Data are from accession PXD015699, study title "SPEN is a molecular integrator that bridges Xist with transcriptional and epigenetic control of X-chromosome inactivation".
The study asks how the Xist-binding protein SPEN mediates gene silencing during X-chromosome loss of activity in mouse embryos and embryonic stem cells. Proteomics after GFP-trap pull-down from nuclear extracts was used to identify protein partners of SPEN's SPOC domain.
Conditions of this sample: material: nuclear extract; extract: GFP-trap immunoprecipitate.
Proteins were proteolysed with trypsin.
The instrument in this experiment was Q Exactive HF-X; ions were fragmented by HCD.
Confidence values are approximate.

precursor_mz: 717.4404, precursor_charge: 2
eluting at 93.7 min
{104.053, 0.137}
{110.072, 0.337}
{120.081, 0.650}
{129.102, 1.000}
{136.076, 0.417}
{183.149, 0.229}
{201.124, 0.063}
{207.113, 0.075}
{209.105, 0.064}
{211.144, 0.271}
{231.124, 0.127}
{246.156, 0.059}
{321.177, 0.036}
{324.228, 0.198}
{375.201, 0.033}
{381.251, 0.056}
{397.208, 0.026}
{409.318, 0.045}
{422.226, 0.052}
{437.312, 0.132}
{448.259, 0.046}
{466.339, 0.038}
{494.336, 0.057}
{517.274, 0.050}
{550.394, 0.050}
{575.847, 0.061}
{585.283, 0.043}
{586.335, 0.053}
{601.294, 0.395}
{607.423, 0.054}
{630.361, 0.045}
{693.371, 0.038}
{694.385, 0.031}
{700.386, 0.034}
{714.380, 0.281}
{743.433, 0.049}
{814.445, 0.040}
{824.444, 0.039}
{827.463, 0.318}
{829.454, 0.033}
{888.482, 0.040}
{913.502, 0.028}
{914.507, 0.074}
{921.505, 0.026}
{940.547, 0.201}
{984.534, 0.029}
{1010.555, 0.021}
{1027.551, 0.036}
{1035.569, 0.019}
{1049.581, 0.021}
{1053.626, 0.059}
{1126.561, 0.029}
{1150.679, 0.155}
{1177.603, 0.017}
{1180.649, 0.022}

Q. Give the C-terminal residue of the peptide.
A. R (arginine).

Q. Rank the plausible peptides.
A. LGLPLLLLPEEAR [secure]

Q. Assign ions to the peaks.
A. [(246.156, "y2"), (324.228, "LPL internal"), (375.201, "y3"), (381.251, "b4"), (437.312, "LPLL internal"), (466.339, "a5"), (494.336, "b5"), (550.394, "PLLLL internal"), (575.847, "y10++"), (601.294, "y5"), (607.423, "b6"), (714.380, "y6"), (827.463, "y7"), (940.547, "y8"), (1053.626, "y9"), (1150.679, "y10")]

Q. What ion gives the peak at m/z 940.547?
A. Peak at m/z 940.547, assigned y8: the last 8 residues (LLLPEEAR), charge 1+.

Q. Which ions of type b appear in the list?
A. b4, b5 and b6.